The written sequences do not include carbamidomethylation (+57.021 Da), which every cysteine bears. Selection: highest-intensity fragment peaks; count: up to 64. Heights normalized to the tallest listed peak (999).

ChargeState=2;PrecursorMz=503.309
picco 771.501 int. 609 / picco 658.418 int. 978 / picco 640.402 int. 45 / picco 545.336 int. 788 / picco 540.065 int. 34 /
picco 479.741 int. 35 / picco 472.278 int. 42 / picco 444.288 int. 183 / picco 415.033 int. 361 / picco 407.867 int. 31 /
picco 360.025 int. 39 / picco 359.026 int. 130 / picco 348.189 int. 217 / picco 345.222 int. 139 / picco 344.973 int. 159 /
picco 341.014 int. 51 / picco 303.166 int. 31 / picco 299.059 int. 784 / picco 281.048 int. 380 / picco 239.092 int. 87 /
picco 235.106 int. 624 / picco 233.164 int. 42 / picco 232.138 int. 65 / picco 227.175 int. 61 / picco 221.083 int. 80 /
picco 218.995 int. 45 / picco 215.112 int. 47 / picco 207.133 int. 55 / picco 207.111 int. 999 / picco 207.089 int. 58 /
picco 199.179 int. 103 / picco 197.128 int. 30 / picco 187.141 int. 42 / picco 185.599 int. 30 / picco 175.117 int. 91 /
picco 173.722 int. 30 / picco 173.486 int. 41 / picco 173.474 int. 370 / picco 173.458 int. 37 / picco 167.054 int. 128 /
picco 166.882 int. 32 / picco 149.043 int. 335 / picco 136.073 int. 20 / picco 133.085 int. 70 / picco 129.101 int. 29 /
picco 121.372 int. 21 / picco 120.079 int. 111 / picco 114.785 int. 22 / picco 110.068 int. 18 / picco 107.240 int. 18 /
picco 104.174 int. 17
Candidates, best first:
1. SFILTVLGR 99%
Mods: none; Monoisotopic mass: 1004.6019 Da; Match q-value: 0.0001; Taxon: Labeo rohita
Assignments: {"immonium F": 120.079, "y1": 175.117, "int. IL-28": 199.179, "a2": 207.111, "y2-17": 215.112, "int. IL": 227.175, "y2": 232.138, "b2": 235.106, "y3": 345.222, "b3": 348.189, "y4": 444.288, "y5": 545.336, "y6-18": 640.402, "y6": 658.418, "y7": 771.501}

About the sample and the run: Organism(s): Labeo rohita. Sample conditions: material: intestine tissue; treatment: vehicle (PBS injection); time: 48 hours post infection. Protease used: trypsin. Instrument: Orbitrap Fusion, HCD.